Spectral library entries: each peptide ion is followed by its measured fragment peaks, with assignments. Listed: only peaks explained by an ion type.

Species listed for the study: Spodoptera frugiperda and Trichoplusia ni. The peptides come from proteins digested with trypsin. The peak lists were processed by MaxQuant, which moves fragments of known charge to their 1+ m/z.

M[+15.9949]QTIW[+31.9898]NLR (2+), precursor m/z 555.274
mz 112.087 intens 6 <R-NH3 immonium>
mz 158.092 intens 14 <y_1-NH3>
mz 175.119 intens 100 <y_1>
mz 212.103 intens 20 <b_2-CH4SO>
mz 259.074 intens 21 <b_2-NH3>
mz 276.101 intens 19 <b_2>
mz 288.203 intens 21 <y_2>
mz 359.137 intens 8 <b_3-H2O>
mz 377.146 intens 7 <b_3>
mz 385.220 intens 8 <y_3-NH3>
mz 402.246 intens 22 <y_3>
mz 603.288 intens 44 <y_4-NH3>
mz 620.316 intens 50 <y_4>
mz 733.400 intens 50 <y_5>
mz 816.431 intens 13 <y_6-H2O>
mz 834.448 intens 83 <y_6>
mz 945.482 intens 30 <y_7-NH3>
mz 962.508 intens 14 <y_7>
Match confidence: fairly confident